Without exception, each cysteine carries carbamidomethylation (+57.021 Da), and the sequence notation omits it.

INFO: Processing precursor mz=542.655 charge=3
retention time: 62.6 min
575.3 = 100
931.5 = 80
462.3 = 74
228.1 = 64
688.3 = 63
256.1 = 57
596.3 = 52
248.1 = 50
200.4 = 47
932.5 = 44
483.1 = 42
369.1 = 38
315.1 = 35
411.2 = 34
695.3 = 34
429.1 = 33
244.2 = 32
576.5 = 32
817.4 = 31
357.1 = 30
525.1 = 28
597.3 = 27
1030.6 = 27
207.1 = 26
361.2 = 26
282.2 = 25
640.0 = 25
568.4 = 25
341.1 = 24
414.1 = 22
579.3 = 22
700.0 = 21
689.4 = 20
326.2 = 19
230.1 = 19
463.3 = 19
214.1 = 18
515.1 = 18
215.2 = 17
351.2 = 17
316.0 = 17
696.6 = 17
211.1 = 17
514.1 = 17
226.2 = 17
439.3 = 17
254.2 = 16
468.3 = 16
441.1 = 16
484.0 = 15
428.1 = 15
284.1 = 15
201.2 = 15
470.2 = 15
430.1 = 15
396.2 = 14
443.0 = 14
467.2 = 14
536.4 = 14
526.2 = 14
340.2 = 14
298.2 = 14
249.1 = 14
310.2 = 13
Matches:
#1 NISPAIVNELITLTK | 0.99
Elemental formula: C73H128N18O23; Theoretical neutral mass: 1624.9400 Da; Share of listed intensity explained: 50%; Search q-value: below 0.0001; Source protein: Arginine transport system permease protein ArtQ (artQ, P54536); Species: Bacillus subtilis; Precursor neutral mass: 1624.943 Da; Order taken from the database: N1-I2, P4-A5, T14-K15
Matched peaks: {"248.1": "y2+", "361.2": "y3+", "462.3": "y4+", "575.3": "y5+", "688.3": "y6+", "817.4": "y7+", "931.5": "y8+", "1030.6": "y9+", "700.0": "y13++", "228.1": "b2+", "315.1": "b3+", "483.1": "b5+", "596.3": "b6+", "695.3": "b7+", "470.2": "b9++", "230.1": "y2-H2O+", "579.3": "b6-NH3+", "396.2": "b8-H2O++", "463.3": "y4+ isotope", "484.0": "b5+ isotope", "597.3": "b6+ isotope", "689.4": "y6+ isotope", "932.5": "y8+ isotope"}

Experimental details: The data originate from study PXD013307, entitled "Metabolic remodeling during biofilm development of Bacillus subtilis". Sample from Bacillus subtilis subsp. subtilis NCIB 3610 = ATCC 6051 = DSM 10. Experimental condition: strain: NCIB 3610; material: pellicle biofilm cells; time: 28 h. Digest: trypsin. Fragmentation used: HCD. The fragment scans are low resolution (about ±0.5 m/z).